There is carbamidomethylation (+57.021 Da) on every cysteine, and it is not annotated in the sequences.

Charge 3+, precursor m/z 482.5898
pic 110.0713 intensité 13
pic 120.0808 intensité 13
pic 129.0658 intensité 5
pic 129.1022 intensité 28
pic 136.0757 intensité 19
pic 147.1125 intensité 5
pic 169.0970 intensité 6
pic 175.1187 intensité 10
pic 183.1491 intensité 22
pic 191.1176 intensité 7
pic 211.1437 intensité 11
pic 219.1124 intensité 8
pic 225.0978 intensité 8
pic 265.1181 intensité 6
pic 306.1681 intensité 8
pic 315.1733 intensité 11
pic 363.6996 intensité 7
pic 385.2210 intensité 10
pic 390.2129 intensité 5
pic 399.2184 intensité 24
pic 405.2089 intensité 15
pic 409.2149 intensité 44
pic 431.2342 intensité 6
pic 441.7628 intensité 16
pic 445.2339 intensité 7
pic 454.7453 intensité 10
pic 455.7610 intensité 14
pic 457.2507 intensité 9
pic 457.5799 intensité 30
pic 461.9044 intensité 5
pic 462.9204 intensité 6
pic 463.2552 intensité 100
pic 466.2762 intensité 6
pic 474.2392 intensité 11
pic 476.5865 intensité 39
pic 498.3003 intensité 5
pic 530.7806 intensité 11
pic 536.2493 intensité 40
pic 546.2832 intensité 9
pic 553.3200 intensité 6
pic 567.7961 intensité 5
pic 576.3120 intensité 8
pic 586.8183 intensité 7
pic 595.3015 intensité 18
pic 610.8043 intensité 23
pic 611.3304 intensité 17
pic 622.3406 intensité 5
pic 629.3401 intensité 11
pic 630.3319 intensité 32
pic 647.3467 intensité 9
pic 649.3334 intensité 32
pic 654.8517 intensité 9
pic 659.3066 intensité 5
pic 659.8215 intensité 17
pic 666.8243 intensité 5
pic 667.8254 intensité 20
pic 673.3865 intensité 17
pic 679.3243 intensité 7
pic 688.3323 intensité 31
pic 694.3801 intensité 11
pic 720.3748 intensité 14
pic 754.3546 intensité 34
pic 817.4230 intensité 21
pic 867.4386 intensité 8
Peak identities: 175.1187 y1 | 405.2089 y3 | 536.2493 y4 | 649.3334 y5 | 720.3748 y6 | 817.4230 y7 | 409.2149 y7^2 | 611.3304 y10^2 | 654.8517 y11^2 | 225.0978 b2 | 466.2762 b4 | 629.3401 b5 | 315.1733 b5^2 | 363.6996 b6^2 | 399.2184 b7^2 | 455.7610 b8^2 | 546.2832 y9-NH3^2 | 306.1681 b5-H2O^2 | 390.2129 b7-H2O^2 | 476.5865 p-H2O^3 | 110.0713 immonium H | 136.0757 immonium Y
Peptide: HSLKYPAIMTER
Estimated confidence: almost certain
Chemical formula: C64H104N18O18S
Calculated mass: 1444.7497 Da
Intensity explained: 39%
Observed mass: 1444.748 Da
Order not shown by the fragments: L3-K4, T10-E11

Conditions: Recorded for this sample: run type: standard. Acquired with HCD fragmentation. Material: synthetic peptides.